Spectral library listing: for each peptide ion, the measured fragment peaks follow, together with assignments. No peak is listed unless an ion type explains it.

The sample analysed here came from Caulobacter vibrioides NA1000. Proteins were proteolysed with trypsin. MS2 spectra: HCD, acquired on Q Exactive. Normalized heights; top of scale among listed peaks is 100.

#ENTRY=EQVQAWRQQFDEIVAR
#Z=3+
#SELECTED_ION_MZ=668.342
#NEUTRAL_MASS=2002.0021
Peak m/z | intensity (%) | label
175.119 | 26.0 | y1
240.098 | 62.0 | b2-H2O
258.108 | 33.3 | b2
339.166 | 29.2 | b3-H2O
587.350 | 30.3 | y5
631.333 | 21.7 | y10²⁺
702.375 | 32.7 | y6
724.377 | 48.4 | y11²⁺
759.893 | 85.5 | y12²⁺
815.414 | 21.3 | y13-NH3²⁺
815.917 | 26.5 | y13-NH3²⁺ M+1
823.924 | 100.0 | y13²⁺
849.443 | 27.7 | y7
873.460 | 80.1 | y14²⁺
How sure: 99%